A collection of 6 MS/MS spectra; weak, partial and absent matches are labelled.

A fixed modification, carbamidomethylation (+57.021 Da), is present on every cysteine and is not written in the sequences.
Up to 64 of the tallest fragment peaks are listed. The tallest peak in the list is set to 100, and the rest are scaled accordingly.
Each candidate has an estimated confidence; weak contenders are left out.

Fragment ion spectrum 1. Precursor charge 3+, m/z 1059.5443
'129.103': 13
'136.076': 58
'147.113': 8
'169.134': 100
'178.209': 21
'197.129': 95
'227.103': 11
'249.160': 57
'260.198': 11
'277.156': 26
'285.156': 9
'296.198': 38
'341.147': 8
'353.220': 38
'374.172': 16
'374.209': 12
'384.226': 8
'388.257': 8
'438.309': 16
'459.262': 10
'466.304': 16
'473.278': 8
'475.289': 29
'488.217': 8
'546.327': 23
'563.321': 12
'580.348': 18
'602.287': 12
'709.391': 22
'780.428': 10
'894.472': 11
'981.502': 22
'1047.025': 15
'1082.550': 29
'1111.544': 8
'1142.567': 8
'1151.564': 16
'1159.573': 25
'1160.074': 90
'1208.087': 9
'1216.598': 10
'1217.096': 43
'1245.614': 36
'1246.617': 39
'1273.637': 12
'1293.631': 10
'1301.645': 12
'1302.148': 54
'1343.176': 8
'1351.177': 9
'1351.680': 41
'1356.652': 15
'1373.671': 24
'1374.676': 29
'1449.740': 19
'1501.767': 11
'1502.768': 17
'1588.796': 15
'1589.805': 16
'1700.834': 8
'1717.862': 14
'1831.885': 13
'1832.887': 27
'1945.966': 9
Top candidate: no peptide assigned

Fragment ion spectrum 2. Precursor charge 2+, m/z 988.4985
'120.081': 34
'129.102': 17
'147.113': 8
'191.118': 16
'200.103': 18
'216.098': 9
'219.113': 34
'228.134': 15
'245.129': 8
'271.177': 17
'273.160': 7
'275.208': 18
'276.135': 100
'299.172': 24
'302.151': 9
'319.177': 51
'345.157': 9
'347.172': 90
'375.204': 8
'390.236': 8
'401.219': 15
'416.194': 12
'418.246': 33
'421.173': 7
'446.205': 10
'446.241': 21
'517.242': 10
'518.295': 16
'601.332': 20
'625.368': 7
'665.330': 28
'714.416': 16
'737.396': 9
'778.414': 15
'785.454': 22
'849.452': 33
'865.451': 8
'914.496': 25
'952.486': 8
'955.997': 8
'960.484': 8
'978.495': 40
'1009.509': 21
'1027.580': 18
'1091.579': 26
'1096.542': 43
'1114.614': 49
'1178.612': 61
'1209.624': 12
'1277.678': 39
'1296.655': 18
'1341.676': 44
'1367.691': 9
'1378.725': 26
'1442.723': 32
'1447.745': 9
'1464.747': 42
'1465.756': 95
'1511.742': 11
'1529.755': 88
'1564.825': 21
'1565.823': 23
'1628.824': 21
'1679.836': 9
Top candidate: FAGAVSTYSIEALM[+15.9949]QDKK selected as M+1
Certainty: very strong, 99%
Calculated mass: 1973.9768 Da; Explained intensity: 80%
Matched peaks:
'120.081': 34 (imm. F)
'129.102': 17 (y1-H2O)
'147.113': 8 (y1)
'191.118': 16 (a2)
'200.103': 18 (internal-AGA)
'216.098': 9 (unknown)
'219.113': 34 (b2)
'228.134': 15 (internal-GAV)
'245.129': 8 (unknown)
'271.177': 17 (unknown)
'273.160': 7 (unknown)
'275.208': 18 (y2)
'276.135': 100 (b3)
'299.172': 24 (internal-AGAV)
'302.151': 9 (unknown)
'319.177': 51 (a4)
'345.157': 9 (unknown)
'347.172': 90 (b4)
'375.204': 8 (unknown)
'390.236': 8 (y3)
'401.219': 15 (unknown)
'416.194': 12 (unknown)
'418.246': 33 (a5)
'421.173': 7 (unknown)
'446.205': 10 (unknown)
'446.241': 21 (b5)
'517.242': 10 (unknown)
'518.295': 16 (y4)
'601.332': 20 (y5-CH4SO)
'625.368': 7 (unknown)
'665.330': 28 (y5)
'714.416': 16 (y6-CH4SO)
'737.396': 9 (unknown)
'778.414': 15 (y6)
'785.454': 22 (y7-CH4SO)
'849.452': 33 (y7)
'865.451': 8 (unknown)
'914.496': 25 (y8-CH4SO)
'952.486': 8 (unknown)
'955.997': 8 (precursor-CH4SO++)
'960.484': 8 (y8-H2O)
'978.495': 40 (y8)
'1009.509': 21 (unknown)
'1027.580': 18 (y9-CH4SO)
'1091.579': 26 (y9)
'1096.542': 43 (unknown)
'1114.614': 49 (y10-CH4SO)
'1178.612': 61 (y10)
'1209.624': 12 (unknown)
'1277.678': 39 (y11-CH4SO)
'1296.655': 18 (unknown)
'1341.676': 44 (y11)
'1367.691': 9 (unknown)
'1378.725': 26 (y12-CH4SO)
'1442.723': 32 (y12)
'1447.745': 9 (unknown)
'1464.747': 42 (unknown)
'1465.756': 95 (y13-CH4SO)
'1511.742': 11 (y13-H2O)
'1529.755': 88 (y13)
'1564.825': 21 (y14-CH4SO)
'1565.823': 23 (y14-CH4SO iso1)
'1628.824': 21 (y14)
'1679.836': 9 (unknown)

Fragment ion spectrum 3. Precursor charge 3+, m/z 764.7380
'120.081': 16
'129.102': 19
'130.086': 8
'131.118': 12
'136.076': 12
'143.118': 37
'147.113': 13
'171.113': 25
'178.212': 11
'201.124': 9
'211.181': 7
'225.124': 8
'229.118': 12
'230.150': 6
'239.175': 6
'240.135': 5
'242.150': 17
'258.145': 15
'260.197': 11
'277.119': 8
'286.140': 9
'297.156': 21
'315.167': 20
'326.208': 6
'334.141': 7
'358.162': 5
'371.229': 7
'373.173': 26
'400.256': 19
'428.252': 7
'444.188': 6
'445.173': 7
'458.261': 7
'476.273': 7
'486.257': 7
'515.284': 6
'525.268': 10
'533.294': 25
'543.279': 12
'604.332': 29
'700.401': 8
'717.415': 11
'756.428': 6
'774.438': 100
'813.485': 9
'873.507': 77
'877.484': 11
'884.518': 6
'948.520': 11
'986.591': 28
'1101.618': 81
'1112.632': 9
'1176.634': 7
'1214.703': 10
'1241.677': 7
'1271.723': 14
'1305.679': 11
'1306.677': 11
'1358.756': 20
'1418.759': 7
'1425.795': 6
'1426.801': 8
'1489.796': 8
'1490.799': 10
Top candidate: none found

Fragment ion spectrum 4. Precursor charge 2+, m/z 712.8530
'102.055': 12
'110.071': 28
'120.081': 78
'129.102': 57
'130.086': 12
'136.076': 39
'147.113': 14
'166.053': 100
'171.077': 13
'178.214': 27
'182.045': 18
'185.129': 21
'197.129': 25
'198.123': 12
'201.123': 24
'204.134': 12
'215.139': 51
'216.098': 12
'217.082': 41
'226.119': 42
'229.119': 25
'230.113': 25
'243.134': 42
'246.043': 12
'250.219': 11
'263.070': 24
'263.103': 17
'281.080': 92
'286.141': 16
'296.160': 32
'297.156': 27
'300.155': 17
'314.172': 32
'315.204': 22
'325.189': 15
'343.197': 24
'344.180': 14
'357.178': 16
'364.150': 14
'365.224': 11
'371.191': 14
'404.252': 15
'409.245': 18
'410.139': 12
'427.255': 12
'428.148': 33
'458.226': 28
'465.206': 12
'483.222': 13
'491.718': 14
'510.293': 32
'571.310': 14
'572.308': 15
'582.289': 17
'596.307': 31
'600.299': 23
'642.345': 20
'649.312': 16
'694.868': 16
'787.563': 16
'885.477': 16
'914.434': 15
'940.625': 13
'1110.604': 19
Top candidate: EIALTQIDIFDM[+15.9949]
Certainty: very strong, 99%
Calculated mass: 1423.6905 Da; Explained intensity: 45%
Matched peaks:
'102.055': 12 (a1)
'110.071': 28 (unknown)
'120.081': 78 (imm. F)
'129.102': 57 (unknown)
'130.086': 12 (unknown)
'136.076': 39 (unknown)
'147.113': 14 (unknown)
'166.053': 100 (y1)
'171.077': 13 (unknown)
'178.214': 27 (unknown)
'182.045': 18 (unknown)
'185.129': 21 (unknown)
'197.129': 25 (unknown)
'198.123': 12 (unknown)
'201.123': 24 (unknown)
'204.134': 12 (unknown)
'215.139': 51 (a2)
'216.098': 12 (unknown)
'217.082': 41 (y2-CH4SO)
'226.119': 42 (unknown)
'229.119': 25 (unknown)
'230.113': 25 (unknown)
'243.134': 42 (b2)
'246.043': 12 (unknown)
'250.219': 11 (unknown)
'263.070': 24 (y2-H2O)
'263.103': 17 (unknown)
'281.080': 92 (y2)
'286.141': 16 (unknown)
'296.160': 32 (b3-H2O)
'297.156': 27 (unknown)
'300.155': 17 (unknown)
'314.172': 32 (b3)
'315.204': 22 (unknown)
'325.189': 15 (internal-LTQ-H2O)
'343.197': 24 (internal-LTQ)
'344.180': 14 (unknown)
'357.178': 16 (internal-QID)
'364.150': 14 (y3-CH4SO)
'365.224': 11 (unknown)
'371.191': 14 (unknown)
'404.252': 15 (unknown)
'409.245': 18 (b4-H2O)
'410.139': 12 (y3-H2O)
'427.255': 12 (b4)
'428.148': 33 (y3)
'458.226': 28 (internal-TQID)
'465.206': 12 (unknown)
'483.222': 13 (unknown)
'491.718': 14 (unknown)
'510.293': 32 (b5-H2O)
'571.310': 14 (unknown)
'572.308': 15 (unknown)
'582.289': 17 (unknown)
'596.307': 31 (unknown)
'600.299': 23 (unknown)
'642.345': 20 (unknown)
'649.312': 16 (unknown)
'694.868': 16 (unknown)
'787.563': 16 (unknown)
'885.477': 16 (unknown)
'914.434': 15 (unknown)
'940.625': 13 (unknown)
'1110.604': 19 (unknown)

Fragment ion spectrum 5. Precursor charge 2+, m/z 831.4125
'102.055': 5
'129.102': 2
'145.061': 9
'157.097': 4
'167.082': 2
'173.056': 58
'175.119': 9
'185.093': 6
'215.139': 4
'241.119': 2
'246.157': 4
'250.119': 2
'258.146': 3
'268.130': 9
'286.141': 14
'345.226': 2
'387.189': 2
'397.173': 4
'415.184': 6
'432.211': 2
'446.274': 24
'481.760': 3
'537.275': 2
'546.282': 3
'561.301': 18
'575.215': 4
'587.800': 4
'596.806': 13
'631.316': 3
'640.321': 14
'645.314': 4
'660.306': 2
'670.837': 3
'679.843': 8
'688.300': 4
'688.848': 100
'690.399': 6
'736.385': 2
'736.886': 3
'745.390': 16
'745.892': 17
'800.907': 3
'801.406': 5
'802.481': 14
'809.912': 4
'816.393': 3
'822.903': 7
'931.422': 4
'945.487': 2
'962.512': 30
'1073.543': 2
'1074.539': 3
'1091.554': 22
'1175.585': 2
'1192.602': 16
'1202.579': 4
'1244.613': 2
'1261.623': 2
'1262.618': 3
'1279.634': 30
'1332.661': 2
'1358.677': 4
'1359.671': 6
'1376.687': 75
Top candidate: [+42.0106]-ELPSTECLKDTVAR selected as M+1
Certainty: very strong, 99%
Calculated mass: 1659.8138 Da; Explained intensity: 79%
Matched peaks:
'102.055': 5 (imm. E)
'129.102': 2 (unknown)
'145.061': 9 (unknown)
'157.097': 4 (internal-PS-CO)
'167.082': 2 (internal-PS-H2O)
'173.056': 58 (unknown)
'175.119': 9 (y1)
'185.093': 6 (internal-PS)
'215.139': 4 (unknown)
'241.119': 2 (unknown)
'246.157': 4 (y2)
'250.119': 2 (unknown)
'258.146': 3 (unknown)
'268.130': 9 (internal-PST-H2O)
'286.141': 14 (internal-PST)
'345.226': 2 (y3)
'387.189': 2 (internal-DTVA)
'397.173': 4 (unknown)
'415.184': 6 (internal-PSTE)
'432.211': 2 (unknown)
'446.274': 24 (y4)
'481.760': 3 (y8++)
'537.275': 2 (y9-H2O++)
'546.282': 3 (y9++)
'561.301': 18 (y5)
'575.215': 4 (internal-PSTEC)
'587.800': 4 (y10-H2O++)
'596.806': 13 (y10++)
'631.316': 3 (y11-H2O++)
'640.321': 14 (y11++)
'645.314': 4 (unknown)
'660.306': 2 (unknown)
'670.837': 3 (unknown)
'679.843': 8 (y12-H2O++)
'688.300': 4 (internal-PSTECL)
'688.848': 100 (y12++)
'690.399': 6 (unknown)
'736.385': 2 (y13-H2O++)
'736.886': 3 (y13-H2O++ iso1)
'745.390': 16 (y13++)
'745.892': 17 (y13++ iso1)
'800.907': 3 (unknown)
'801.406': 5 (unknown)
'802.481': 14 (y7)
'809.912': 4 (unknown)
'816.393': 3 (unknown)
'822.903': 7 (unknown)
'931.422': 4 (unknown)
'945.487': 2 (y8-NH3)
'962.512': 30 (y8)
'1073.543': 2 (y9-H2O)
'1074.539': 3 (y9-H2O iso1)
'1091.554': 22 (y9)
'1175.585': 2 (y10-NH3)
'1192.602': 16 (y10)
'1202.579': 4 (unknown)
'1244.613': 2 (unknown)
'1261.623': 2 (y11-H2O)
'1262.618': 3 (y11-NH3)
'1279.634': 30 (y11)
'1332.661': 2 (unknown)
'1358.677': 4 (y12-H2O)
'1359.671': 6 (y12-NH3)
'1376.687': 75 (y12)

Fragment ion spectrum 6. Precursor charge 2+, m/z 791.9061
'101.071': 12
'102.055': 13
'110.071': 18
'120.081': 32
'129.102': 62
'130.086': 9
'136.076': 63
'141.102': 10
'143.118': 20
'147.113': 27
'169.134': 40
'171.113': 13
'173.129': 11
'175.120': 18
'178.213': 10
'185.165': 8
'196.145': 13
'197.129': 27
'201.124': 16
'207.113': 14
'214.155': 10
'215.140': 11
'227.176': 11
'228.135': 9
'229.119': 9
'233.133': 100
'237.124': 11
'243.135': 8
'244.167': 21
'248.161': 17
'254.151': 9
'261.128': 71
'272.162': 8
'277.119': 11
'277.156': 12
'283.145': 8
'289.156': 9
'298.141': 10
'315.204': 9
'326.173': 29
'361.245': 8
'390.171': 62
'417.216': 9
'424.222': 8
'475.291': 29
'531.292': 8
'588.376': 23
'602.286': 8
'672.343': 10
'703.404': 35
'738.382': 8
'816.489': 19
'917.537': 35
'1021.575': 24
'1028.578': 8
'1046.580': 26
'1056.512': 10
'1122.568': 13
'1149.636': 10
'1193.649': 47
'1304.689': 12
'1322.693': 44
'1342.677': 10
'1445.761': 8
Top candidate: M[+15.9949]LEFETIDINLTK
Certainty: very strong, 99%
Calculated mass: 1581.7960 Da; Explained intensity: 62%
Matched peaks:
'101.071': 12 (unknown)
'102.055': 13 (imm. E)
'110.071': 18 (unknown)
'120.081': 32 (imm. F)
'129.102': 62 (y1-H2O)
'130.086': 9 (y1-NH3)
'136.076': 63 (unknown)
'141.102': 10 (unknown)
'143.118': 20 (unknown)
'147.113': 27 (y1)
'169.134': 40 (unknown)
'171.113': 13 (unknown)
'173.129': 11 (unknown)
'175.120': 18 (unknown)
'178.213': 10 (unknown)
'185.165': 8 (unknown)
'196.145': 13 (unknown)
'197.129': 27 (b2-CH4SO)
'201.124': 16 (internal-ID-CO)
'207.113': 14 (unknown)
'214.155': 10 (unknown)
'215.140': 11 (internal-TI)
'227.176': 11 (unknown)
'228.135': 9 (internal-IN)
'229.119': 9 (internal-ID)
'233.133': 100 (a2)
'237.124': 11 (unknown)
'243.135': 8 (internal-LE)
'244.167': 21 (unknown)
'248.161': 17 (y2)
'254.151': 9 (unknown)
'261.128': 71 (b2)
'272.162': 8 (unknown)
'277.119': 11 (internal-EF)
'277.156': 12 (unknown)
'283.145': 8 (unknown)
'289.156': 9 (unknown)
'298.141': 10 (unknown)
'315.204': 9 (unknown)
'326.173': 29 (b3-CH4SO)
'361.245': 8 (y3)
'390.171': 62 (b3)
'417.216': 9 (unknown)
'424.222': 8 (unknown)
'475.291': 29 (y4)
'531.292': 8 (unknown)
'588.376': 23 (y5)
'602.286': 8 (b5-CH4SO)
'672.343': 10 (unknown)
'703.404': 35 (y6)
'738.382': 8 (unknown)
'816.489': 19 (y7)
'917.537': 35 (y8)
'1021.575': 24 (unknown)
'1028.578': 8 (y9-H2O)
'1046.580': 26 (y9)
'1056.512': 10 (unknown)
'1122.568': 13 (unknown)
'1149.636': 10 (unknown)
'1193.649': 47 (y10)
'1304.689': 12 (y11-H2O)
'1322.693': 44 (y11)
'1342.677': 10 (unknown)
'1445.761': 8 (unknown)

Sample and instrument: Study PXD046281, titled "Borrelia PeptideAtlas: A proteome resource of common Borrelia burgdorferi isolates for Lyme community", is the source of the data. The sample was obtained from Borreliella burgdorferi.